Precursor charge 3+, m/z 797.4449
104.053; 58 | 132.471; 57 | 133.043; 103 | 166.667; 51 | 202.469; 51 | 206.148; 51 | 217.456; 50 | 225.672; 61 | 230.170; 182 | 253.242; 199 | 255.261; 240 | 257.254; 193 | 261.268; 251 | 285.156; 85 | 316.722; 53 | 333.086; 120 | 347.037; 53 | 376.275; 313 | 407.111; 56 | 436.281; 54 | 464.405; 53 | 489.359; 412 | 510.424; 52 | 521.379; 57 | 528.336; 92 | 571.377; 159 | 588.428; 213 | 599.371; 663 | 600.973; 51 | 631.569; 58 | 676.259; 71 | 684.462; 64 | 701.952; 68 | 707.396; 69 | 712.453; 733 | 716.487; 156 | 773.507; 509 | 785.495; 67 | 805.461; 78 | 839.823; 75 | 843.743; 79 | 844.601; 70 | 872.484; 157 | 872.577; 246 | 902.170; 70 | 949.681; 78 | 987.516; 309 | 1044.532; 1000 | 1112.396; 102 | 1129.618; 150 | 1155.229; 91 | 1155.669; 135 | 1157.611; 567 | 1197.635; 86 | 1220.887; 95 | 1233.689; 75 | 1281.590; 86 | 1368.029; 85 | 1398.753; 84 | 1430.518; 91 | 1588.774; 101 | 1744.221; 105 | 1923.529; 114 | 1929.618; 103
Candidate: [+229.1629]-ALNALC[+57.0215]DGLMTEVGQVLK[+229.1629]
Match confidence: 0.99
Mods: a TMT 6/10/11-plex tag on the N-terminus, carbamidomethylation on C6 and a TMT 6/10/11-plex tag on K18; Formula: C98[13C]8H182N24[15N]2O31S2; Calculated monoisotopic mass: 2389.3115 Da; Bonds covered: 13 of 17; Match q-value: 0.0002; Protein match: Enoyl-CoA hydratase (MGAL_10B090285, A0A8B6H4R2); Residues: 63-80
Identified fragments: 376.275 -> y1; 489.359 -> y2; 588.428 -> y3; 716.487 -> y4; 773.507 -> y5; 872.577 -> y6; 528.336 -> b3; 599.371 -> b4; 712.453 -> b5; 872.484 -> b6; 987.516 -> b7; 1044.532 -> b8; 1157.611 -> b9; 571.377 -> a4; 684.462 -> a5; 1129.618 -> a9; 285.156 -> VGQ internal; 333.086 -> C[+57.0215]DG internal; 104.053 -> immonium M; 133.043 -> immonium C(cam); 230.170 -> whole tag

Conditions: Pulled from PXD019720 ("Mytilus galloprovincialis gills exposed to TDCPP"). Material from Mytilus galloprovincialis was analysed. Recorded for this sample: run type: fraction series; material: gills; mixed conditions: control, solvent control (acetone) and TDCPP 10 µg/L at 7 and 28 days; extract: high pH reversed-phase peptide fraction; fraction: fraction 6. Digestion: trypsin. MS used: LTQ Orbitrap Elite.